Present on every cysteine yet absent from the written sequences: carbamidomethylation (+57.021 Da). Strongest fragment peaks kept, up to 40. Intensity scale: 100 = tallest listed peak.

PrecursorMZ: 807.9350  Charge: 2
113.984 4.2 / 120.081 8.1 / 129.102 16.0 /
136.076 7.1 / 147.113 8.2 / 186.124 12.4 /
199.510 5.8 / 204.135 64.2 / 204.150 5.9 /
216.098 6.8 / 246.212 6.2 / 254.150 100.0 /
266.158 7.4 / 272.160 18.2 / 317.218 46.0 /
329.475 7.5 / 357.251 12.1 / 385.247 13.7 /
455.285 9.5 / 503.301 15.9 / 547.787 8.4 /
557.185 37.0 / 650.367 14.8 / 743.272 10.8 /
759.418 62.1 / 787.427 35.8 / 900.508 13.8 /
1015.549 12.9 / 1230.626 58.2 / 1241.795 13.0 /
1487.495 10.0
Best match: ASLLSQDIHFWIGK (confident, 99%)
Monoisotopic mass: 1613.8566 Da
Error: -0.7 ppm
Intensity explained: 71%
From protein: Advillin (AVIL, O75366)
Organism: Homo sapiens
Annotation:
113.984 4.2 unassigned / 120.081 8.1 Imm-F / 129.102 16.0 y1-H2O /
136.076 7.1 unassigned / 147.113 8.2 y1 / 186.124 12.4 y2-H2O /
199.510 5.8 unassigned / 204.135 64.2 y2 / 204.150 5.9 unassigned /
216.098 6.8 int SQ / 246.212 6.2 unassigned / 254.150 100.0 b3-H2O /
266.158 7.4 unassigned / 272.160 18.2 b3 / 317.218 46.0 y3 /
329.475 7.5 unassigned / 357.251 12.1 a4 / 385.247 13.7 b4 /
455.285 9.5 unassigned / 503.301 15.9 y4 / 547.787 8.4 b10-H2O++ /
557.185 37.0 unassigned / 650.367 14.8 y5 / 743.272 10.8 unassigned /
759.418 62.1 unassigned / 787.427 35.8 y6 / 900.508 13.8 y7 /
1015.549 12.9 y8 / 1230.626 58.2 y10 / 1241.795 13.0 unassigned /
1487.495 10.0 unassigned

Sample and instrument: Sample: Homo sapiens. Fragmentation mode: HCD.